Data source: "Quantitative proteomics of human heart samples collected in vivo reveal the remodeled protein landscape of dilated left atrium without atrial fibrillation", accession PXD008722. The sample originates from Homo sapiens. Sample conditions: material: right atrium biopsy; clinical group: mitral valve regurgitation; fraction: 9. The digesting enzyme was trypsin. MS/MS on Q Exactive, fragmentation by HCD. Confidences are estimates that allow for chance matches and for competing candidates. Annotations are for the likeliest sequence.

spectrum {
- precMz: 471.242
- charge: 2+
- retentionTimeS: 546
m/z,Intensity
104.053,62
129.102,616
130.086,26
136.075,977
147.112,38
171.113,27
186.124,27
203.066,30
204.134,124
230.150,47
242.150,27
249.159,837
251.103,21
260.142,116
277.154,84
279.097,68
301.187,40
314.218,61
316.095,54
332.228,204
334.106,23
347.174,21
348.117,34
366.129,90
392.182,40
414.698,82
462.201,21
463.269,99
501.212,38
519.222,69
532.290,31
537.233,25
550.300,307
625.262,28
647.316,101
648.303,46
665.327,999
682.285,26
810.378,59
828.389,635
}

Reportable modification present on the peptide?
No.

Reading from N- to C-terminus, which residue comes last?
Lysine, written K.

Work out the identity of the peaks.
104.053 -> immonium M, 129.102 -> y1-H2O, 130.086 -> y1-NH3, 136.075 -> immonium Y, 147.112 -> y1, 186.124 -> y2-H2O, 203.066 -> internal-DS, 204.134 -> y2, 249.159 -> a2, 251.103 -> internal-YD-CO, 260.142 -> internal-MK, 277.154 -> b2, 279.097 -> internal-YD, 314.218 -> y3-H2O, 316.095 -> internal-DSM-H2O, 332.228 -> y3, 334.106 -> internal-DSM, 347.174 -> internal-SMK, 348.117 -> internal-YDS-H2O, 366.129 -> internal-YDS, 392.182 -> b3, 414.698 -> y7(2+), 462.201 -> internal-DSMK, 463.269 -> y4, 532.290 -> y5-H2O, 550.300 -> y5, 647.316 -> y6-H2O, 648.303 -> y6-NH3, 665.327 -> y6, 810.378 -> y7-H2O, 828.389 -> y7

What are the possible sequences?
1. LYDSMKGK [99%]

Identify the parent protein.
Annexin A2 (ANXA2, P07355), residues 274 to 281 (shared; other genes: 1).